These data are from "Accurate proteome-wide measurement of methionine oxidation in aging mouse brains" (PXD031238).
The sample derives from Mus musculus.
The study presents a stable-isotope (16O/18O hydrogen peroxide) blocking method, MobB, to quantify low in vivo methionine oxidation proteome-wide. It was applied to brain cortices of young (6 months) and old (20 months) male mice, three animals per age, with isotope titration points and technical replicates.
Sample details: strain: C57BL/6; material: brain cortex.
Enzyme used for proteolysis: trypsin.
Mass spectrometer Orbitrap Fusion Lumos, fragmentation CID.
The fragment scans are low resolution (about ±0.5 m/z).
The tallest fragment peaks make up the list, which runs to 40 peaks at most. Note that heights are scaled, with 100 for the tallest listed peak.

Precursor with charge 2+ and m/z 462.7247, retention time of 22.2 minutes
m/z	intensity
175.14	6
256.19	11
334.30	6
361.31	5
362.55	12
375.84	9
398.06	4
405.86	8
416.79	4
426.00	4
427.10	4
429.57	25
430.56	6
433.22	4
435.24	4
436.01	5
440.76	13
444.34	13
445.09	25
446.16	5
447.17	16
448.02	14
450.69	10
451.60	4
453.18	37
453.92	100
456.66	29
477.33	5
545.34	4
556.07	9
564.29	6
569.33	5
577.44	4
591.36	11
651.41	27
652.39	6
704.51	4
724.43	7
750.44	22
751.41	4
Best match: SSVSSGSWK
Match confidence: high, 98%
Precursor mass error: -0.0 ppm; Explained intensity: 38%; Backbone bonds with an ion: 3 of 8; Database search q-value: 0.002; Organism: Mus musculus; Observed mass: 923.435 Da
Assignments: 453.92: prec-H2O^2, 651.41: y6, 750.44: y7, 256.19: b3-H2O, 375.84: y7^2, 652.39: y6 13C, 175.14: b2, 361.31: b4, 751.41: y7 13C